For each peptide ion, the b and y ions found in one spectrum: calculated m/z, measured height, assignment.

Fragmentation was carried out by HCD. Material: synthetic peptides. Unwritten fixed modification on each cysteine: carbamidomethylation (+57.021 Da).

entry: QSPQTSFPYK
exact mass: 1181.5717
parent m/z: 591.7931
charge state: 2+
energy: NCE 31
Mass | relative abundance | assignment
:--- | :--- | :---
1054.520 | 12 | y9
1036.473 | 1 | b9
967.488 | 84 | y8
870.436 | 34 | y7
742.377 | 66 | y6
641.329 | 24 | y5
554.297 | 12 | y4
484.248 | 100 | y8++
441.209 | 6 | b4
407.229 | 99 | y3
313.151 | 21 | b3
310.176 | 32 | y2
216.098 | 60 | b2
147.113 | 97 | y1
END

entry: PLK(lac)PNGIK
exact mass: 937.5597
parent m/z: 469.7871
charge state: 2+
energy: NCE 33
Mass | relative abundance | assignment
:--- | :--- | :---
841.514 | 37 | y7
728.430 | 58 | y6
679.377 | 22 | b6
528.314 | 100 | y5
431.261 | 10 | y4
411.260 | 43 | b3
364.719 | 6 | y6++
340.192 | 13 | b6++
317.218 | 12 | y3
311.682 | 4 | b5++
260.197 | 10 | y2
216.134 | 6 | y4++
211.144 | 27 | b2
147.113 | 48 | y1
END

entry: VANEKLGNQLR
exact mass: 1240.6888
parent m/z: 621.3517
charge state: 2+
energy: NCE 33
Mass | relative abundance | assignment
:--- | :--- | :---
1067.584 | 1 | b10
957.548 | 23 | y8
826.442 | 1 | b8
712.399 | 4 | b7
700.410 | 30 | y6
655.377 | 1 | b6
542.293 | 3 | b5
530.305 | 100 | y4
416.262 | 5 | y3
350.709 | 2 | y6++
328.192 | 3 | b6++
288.203 | 1 | y2
285.156 | 14 | b3
175.119 | 17 | y1
171.113 | 3 | b2
END

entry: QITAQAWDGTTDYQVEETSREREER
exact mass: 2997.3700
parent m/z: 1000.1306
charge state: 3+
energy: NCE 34
Mass | relative abundance | assignment
:--- | :--- | :---
1229.049 | 31 | y20++
1193.531 | 40 | y19++
1100.491 | 33 | y18++
1042.978 | 99 | y17++
855.906 | 83 | y13++
660.811 | 34 | y10++
596.289 | 23 | y9++
343.198 | 19 | b3
304.162 | 15 | y2
242.150 | 41 | b2
175.119 | 100 | y1
END

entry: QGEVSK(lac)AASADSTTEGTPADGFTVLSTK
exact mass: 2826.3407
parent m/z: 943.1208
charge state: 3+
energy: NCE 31
Mass | relative abundance | assignment
:--- | :--- | :---
1711.839 | 1 | y17
1692.756 | 2 | b17
1534.687 | 7 | b15
1523.759 | 10 | y15
1422.711 | 2 | y14
1405.644 | 1 | b14
1304.596 | 14 | b13
1293.668 | 20 | y13
1247.085 | 4 | b25++
1236.647 | 4 | y12
1190.543 | 2 | b24++
1164.066 | 7 | y23++
1135.599 | 100 | y11
1116.517 | 26 | b11
1038.547 | 10 | y10
1001.490 | 1 | b10
967.509 | 16 | y9
930.927 | 3 | b19++
856.423 | 5 | y17++
843.421 | 34 | b8
812.907 | 2 | y16++
795.461 | 2 | y7
772.384 | 28 | b7
762.383 | 4 | y15++
701.346 | 7 | b6
618.827 | 8 | y12++
602.278 | 7 | b12++
568.303 | 46 | y11++
547.345 | 10 | y5
501.230 | 8 | b5
448.277 | 27 | y4
422.214 | 10 | b8++
414.198 | 13 | b4
386.695 | 3 | b7++
335.193 | 34 | y3
315.130 | 48 | b3
248.160 | 9 | y2
186.087 | 9 | b2
147.113 | 36 | y1
END